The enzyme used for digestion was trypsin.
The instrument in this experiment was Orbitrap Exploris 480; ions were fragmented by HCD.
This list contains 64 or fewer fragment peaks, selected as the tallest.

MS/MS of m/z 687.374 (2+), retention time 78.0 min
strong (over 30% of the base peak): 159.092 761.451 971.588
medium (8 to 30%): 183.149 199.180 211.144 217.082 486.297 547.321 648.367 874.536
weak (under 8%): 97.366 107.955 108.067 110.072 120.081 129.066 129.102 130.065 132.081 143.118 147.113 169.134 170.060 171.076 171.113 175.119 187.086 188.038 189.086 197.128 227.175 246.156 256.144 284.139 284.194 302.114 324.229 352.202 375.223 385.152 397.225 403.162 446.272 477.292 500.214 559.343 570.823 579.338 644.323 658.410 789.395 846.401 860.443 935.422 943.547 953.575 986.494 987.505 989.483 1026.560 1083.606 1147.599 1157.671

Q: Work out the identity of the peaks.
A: 175.12 [y1] | 246.16 [y2] | 446.27 [y4] | 547.32 [y5] | 648.37 [y6] | 761.45 [y7] | 874.54 [y8] | 971.59 [y9] | 486.30 [y9 2+] | 1157.67 [y10] | 579.34 [y10 2+] | 217.08 [b2] | 403.16 [b3] | 500.21 [b4] | 953.58 [y9-H2O] | 477.29 [y9-H2O 2+] | 570.82 [y10-NH3 2+] | 385.15 [b3-H2O] | 189.09 [a2] | 183.15 [internal PI-CO] | 199.18 [internal IL-CO] | 211.14 [internal PI] | 227.18 [internal IL] | 256.14 [internal WP-CO] | 284.14 [internal WP] | 302.11 [internal DW] | 324.23 [internal PIL] | 397.23 [internal WPI] | 159.09 [W immonium]

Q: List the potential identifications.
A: TDWPILTTSIAR (confident)

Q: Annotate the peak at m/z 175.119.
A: It is y1 at m/z 175.119: the last residue (R), charge 1+.

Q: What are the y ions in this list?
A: y1, y2, y4, y5, y6, y7, y8, y9 and y10.